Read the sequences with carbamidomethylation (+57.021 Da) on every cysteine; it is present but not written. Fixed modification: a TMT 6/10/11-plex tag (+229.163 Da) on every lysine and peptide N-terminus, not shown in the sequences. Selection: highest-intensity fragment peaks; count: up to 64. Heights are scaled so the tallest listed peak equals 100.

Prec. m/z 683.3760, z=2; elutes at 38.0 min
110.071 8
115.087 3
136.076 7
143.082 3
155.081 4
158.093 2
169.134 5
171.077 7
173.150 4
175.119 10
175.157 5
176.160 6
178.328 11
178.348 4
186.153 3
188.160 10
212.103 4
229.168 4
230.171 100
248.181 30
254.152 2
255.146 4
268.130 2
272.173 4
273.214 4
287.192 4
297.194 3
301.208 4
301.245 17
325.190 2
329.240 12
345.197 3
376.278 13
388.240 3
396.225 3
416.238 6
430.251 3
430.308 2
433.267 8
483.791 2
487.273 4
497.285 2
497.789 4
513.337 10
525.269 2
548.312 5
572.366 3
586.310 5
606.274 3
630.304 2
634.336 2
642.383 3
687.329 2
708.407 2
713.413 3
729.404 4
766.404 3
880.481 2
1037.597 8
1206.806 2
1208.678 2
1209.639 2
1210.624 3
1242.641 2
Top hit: AEGLECTK (confidence 0.90)
Monoisotopic mass: 1364.7375 Da | Share of listed intensity explained: 33% | Backbone bonds with an ion: 6 of 7 | Source protein: von Willebrand factor (VWF, P04275) | Position in protein: 783-790 | Protein's organism: Homo sapiens | Observed mass: 1364.737 Da
Annotated peaks: 230.17 [whole tag], 273.21 [a1], 301.21 [b1], 376.28 [y1], 430.25 [b2], 487.27 [b3], 729.40 [b5], 766.40 [y4]

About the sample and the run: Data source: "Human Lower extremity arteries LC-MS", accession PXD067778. Biological source: Homo sapiens. The study screens proteins in lower extremity arteries from patients with type 2 diabetes and from non-diabetic controls to find therapeutic targets for diabetic vascular complications. Three diabetic and three control artery samples, obtained at amputation, were labelled with a 6-plex TMT and measured together in repeated injections. Experimental condition: material: lower extremity artery. Proteins were subjected to digestion with trypsin. MS instrument: TripleTOF 5600 | fragmentation: HCD.